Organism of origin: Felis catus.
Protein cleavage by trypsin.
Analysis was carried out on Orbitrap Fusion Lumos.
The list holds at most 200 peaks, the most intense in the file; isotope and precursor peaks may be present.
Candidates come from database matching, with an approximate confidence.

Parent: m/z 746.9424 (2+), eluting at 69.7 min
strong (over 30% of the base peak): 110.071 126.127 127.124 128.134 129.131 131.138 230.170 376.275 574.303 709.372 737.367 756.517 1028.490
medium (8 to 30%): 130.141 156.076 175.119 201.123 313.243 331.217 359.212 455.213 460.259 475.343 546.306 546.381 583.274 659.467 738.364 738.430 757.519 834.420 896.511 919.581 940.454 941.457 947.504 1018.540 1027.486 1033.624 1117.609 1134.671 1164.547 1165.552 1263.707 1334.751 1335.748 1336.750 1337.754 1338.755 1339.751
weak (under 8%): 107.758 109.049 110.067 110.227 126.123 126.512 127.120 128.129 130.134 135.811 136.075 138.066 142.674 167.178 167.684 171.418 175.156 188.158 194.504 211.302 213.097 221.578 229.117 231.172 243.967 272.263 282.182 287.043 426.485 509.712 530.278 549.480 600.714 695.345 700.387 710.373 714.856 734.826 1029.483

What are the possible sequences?
(+229.16)-ETNYPLAVK(+229.16), probability 99%

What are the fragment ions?
reporter 126.123; reporter 126.127; reporter 127.120; reporter 127.124; reporter 128.129; reporter 128.134; reporter 129.131; reporter 130.134; reporter 130.141; reporter 131.138; imm. Y 136.075; tag ion 230.170; tag ion isotope 231.172; int(PLA) 282.182; a(1) 331.217; b(1) 359.212; y(1) 376.275; b(2) 460.259; y(2) 475.343; a(3) 546.306; y(3) 546.381; b(3) 574.303; y(4) 659.467; a(4) 709.372; a(4) isotope 710.373; b(4) 737.367; b(4) isotope 738.364; precursor-NH3^2 738.430; y(5) 756.517; y(5) isotope 757.519; b(5) 834.420; y(6) 919.581; b(6) 947.504; b(7) 1018.540; y(7) 1033.624; b(8) 1117.609; y(8) 1134.671